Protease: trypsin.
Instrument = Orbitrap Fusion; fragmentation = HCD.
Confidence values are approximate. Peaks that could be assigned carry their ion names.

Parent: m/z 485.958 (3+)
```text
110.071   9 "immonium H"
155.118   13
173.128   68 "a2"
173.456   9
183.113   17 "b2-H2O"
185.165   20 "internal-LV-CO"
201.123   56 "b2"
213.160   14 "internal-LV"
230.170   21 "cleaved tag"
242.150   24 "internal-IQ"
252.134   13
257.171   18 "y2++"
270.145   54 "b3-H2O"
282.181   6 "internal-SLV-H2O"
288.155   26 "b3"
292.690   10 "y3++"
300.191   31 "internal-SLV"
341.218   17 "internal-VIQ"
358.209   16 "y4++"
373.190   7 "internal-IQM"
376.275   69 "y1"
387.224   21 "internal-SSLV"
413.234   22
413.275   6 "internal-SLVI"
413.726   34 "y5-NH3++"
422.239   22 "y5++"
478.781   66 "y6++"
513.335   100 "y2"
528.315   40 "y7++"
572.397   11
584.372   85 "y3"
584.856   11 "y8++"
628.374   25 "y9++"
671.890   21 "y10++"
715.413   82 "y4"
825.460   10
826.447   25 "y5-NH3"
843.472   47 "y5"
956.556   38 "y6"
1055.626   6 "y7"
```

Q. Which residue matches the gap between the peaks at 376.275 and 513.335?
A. Observed 137.060, residue mass 137.059, matched to histidine (H).

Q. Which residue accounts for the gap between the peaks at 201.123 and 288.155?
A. The difference is 87.032, which corresponds to serine (S), residue mass 87.032.

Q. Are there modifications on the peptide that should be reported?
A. Yes - a TMT 6/10/11-plex tag on K11.

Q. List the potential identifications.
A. LSSLVIQMAHK(tmt) (confidence 0.99)